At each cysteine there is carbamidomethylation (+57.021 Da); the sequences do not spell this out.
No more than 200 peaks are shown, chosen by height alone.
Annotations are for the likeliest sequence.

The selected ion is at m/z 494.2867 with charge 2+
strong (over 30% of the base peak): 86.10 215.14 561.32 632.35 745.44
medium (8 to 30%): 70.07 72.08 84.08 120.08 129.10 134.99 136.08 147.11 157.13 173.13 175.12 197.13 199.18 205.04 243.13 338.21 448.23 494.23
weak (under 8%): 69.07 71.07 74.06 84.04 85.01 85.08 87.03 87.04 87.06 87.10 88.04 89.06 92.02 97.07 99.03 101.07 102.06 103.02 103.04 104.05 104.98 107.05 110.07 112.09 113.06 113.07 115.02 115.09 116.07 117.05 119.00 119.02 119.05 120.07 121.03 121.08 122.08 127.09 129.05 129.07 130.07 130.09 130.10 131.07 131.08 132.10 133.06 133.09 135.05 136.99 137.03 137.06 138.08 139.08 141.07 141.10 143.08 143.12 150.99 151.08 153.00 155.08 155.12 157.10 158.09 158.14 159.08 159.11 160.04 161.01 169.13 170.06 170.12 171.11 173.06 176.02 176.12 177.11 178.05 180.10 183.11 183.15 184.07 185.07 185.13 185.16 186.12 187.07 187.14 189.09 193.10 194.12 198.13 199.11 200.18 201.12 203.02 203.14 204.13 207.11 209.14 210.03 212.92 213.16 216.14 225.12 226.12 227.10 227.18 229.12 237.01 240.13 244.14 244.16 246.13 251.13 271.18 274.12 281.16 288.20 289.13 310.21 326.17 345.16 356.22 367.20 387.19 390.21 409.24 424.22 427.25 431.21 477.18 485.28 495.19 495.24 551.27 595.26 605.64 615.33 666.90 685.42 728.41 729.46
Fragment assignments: 84.04 -> imm. E-H2O, 86.10 -> imm. L/I, 102.06 -> a1, 112.09 -> imm. R-NH3, 157.13 -> internal LA-CO, 158.09 -> y1-NH3, 158.14 -> internal LA-CO iso1, 175.12 -> y1, 176.12 -> y1 iso1, 185.13 -> internal LA, 199.18 -> internal LL-CO, 200.18 -> internal LL-CO iso1, 215.14 -> a2, 216.14 -> a2 iso1, 225.12 -> b2-H2O, 227.18 -> internal LL, 243.13 -> b2, 244.14 -> b2 iso1, 246.13 -> internal IC-CO, 271.18 -> y2-NH3, 274.12 -> internal IC, 281.16 -> y4 2+, 288.20 -> y2, 338.21 -> b3-H2O, 345.16 -> internal AIC, 356.22 -> b3, 409.24 -> b4-H2O, 427.25 -> b4, 431.21 -> y3-NH3, 448.23 -> y3, 485.28 -> p-H2O 2+, 561.32 -> y4, 615.33 -> y5-NH3, 632.35 -> y5, 728.41 -> y6-NH3, 745.44 -> y6
Proposed sequence: ELLAICLR
Certainty: 0.99
Modifications: only the fixed ones; Formula: C43H78N12O12S; Precursor mass error: +0.6 ppm; Matched intensity: 56%; Backbone bonds with an ion: 6 of 7; Taxon: Saccharomyces cerevisiae; Observed mass: 986.559 Da; Order not shown by the fragments: E1-L2

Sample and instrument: Species listed for the study: Chlamydomonas reinhardtii and Saccharomyces cerevisiae. Experimental condition: material: cell lysate; medium: full medium with 2% glucose; extract: GFP-Trap co-immunoprecipitation, on-bead tryptic digest. The digestion used trypsin. The spectra were recorded on Q Exactive HF. The peak lists were processed by MaxQuant, which moves fragments of known charge to their 1+ m/z.